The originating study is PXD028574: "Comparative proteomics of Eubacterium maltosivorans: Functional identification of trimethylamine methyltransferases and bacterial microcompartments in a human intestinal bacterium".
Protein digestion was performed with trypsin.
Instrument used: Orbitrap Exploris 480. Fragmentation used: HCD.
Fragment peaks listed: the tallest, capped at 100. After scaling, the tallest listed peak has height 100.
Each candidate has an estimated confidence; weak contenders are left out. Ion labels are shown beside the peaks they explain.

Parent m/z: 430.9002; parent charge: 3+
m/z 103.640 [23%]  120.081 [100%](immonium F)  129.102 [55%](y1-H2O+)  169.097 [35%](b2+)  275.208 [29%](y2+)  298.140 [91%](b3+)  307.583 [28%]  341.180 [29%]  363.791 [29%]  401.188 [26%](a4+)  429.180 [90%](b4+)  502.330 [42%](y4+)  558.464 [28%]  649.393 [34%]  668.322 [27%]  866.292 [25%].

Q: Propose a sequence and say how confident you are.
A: PAEMVNFNIKK (near certain)

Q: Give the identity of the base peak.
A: m/z 120.081, ion immonium F, the immonium ion of phenylalanine.

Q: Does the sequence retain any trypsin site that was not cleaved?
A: 1 left uncut: after K10.

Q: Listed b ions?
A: b2, b3 and b4.

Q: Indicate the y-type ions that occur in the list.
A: y2 and y4.